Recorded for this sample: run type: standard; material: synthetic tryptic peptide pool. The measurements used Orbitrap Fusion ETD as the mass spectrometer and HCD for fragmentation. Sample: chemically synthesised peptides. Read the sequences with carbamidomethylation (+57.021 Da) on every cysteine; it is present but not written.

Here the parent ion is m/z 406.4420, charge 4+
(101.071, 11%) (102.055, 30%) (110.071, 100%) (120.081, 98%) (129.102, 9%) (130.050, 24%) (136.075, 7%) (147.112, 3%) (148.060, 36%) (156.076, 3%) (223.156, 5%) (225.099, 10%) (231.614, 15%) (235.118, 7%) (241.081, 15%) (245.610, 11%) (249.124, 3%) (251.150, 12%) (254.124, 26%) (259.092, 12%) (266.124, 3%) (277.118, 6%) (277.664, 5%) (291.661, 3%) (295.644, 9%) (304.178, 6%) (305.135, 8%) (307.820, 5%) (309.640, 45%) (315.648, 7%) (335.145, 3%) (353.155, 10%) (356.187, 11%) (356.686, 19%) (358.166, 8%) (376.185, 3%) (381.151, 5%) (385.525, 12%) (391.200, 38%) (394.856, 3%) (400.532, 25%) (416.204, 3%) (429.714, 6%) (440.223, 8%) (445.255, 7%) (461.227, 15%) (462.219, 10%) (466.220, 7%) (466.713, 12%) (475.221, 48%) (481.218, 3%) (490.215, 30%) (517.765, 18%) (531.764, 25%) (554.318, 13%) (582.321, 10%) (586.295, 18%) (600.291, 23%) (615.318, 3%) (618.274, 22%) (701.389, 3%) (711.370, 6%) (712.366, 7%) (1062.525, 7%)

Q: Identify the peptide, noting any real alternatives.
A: HSQHQPPHLHFEE, high

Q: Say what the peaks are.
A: 101.071 = Q immonium, 102.055 = E immonium, 110.071 = H immonium, 120.081 = F immonium, 130.050 = y1-H2O, 148.060 = y1, 223.156 = int HL-CO, 225.099 = b2, 235.118 = int PH, 245.610 = b4²⁺, 249.124 = int FE-CO, 251.150 = int HL, 259.092 = y2-H2O, 266.124 = int QH, 277.118 = int FE, 309.640 = b5²⁺, 335.145 = b3-H2O, 353.155 = b3, 358.166 = b6²⁺, 400.532 = b10³⁺, 445.255 = int PPHL, 462.219 = a4, 466.220 = b8-H2O²⁺, 466.713 = b8-NH3²⁺, 475.221 = b8²⁺, 481.218 = int SQHQ, 490.215 = b4, 531.764 = b9²⁺, 582.321 = int PPHLH, 600.291 = b10²⁺, 618.274 = b5, 1062.525 = b9

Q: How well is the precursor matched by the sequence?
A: Error in ppm: +0.2 (calculated m/z 406.4419).

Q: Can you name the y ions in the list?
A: y1.

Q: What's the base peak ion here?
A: mz=110.071; ion=H immonium; description=the immonium ion of histidine